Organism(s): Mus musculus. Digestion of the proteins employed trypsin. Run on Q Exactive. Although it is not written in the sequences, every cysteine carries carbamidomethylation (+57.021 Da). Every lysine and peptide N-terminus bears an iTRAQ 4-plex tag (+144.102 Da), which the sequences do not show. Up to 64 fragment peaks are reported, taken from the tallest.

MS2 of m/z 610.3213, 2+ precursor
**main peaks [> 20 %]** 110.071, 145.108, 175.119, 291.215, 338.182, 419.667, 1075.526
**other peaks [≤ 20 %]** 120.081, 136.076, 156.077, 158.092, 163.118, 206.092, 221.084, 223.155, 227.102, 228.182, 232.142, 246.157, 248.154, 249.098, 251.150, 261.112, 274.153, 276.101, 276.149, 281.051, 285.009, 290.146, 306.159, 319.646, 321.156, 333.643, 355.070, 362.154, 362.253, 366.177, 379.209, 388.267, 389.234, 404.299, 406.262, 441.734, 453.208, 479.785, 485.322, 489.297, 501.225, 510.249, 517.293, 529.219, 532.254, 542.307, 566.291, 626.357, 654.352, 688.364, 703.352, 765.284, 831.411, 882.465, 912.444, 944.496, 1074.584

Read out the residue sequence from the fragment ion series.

Neutral mass 1218.628 Da (precursor m/z 610.3213, 2+).

y series, C-terminal end first, starting from the mass of water plus a proton (19.018):
y1 175.119: +156.101 = R
y2 338.182: +163.063 = Y
y3 453.208: +115.026 = D
y4 566.291: +113.083 = L/I
y5 703.352: +137.061 = H
y6 831.411: +128.059 = Q
y7 944.496: +113.085 = L/I
From the final y ion to the whole peptide (MH+): 275.14 = M with the terminal +144.10

Start at 1.007 (a proton) and follow the b series from the N-terminus:
b1 276.149: +275.142 = M with the terminal +144.10
b2 389.234: +113.085 = L/I
b3 517.293: +128.059 = Q
b4 654.352: +137.059 = H
b6 882.465: +228.113 = possibly D + L/I, or E + V, or M + P
Subtracting water and the last b ion from MH+: 319.16 = possibly R + Y

So the match is MLQHIDYR, and its mass works out to 1218.630 Da. The masses do not tell L from I, so that choice is not read from the ladders.

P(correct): 99%
Interpreted peaks: y1 175.119 | y2 338.182 | y3 453.208 | y4 566.291 | y5 703.352 | y6 831.411 | y7 944.496 | b1 276.149 | b2 389.234 | b3 517.293 | b4 654.352 | b6 882.465 | b6²⁺ 441.734 | y1-NH3 158.092 | y2-NH3 321.156 | a1 248.154 | a3 489.297 | a4 626.357 | int. HI-CO 223.155 | int. HI 251.150 | int. HID 366.177 | int. LQH 379.209 | H immonium 110.071 | Y immonium 136.076 | tag ion 145.108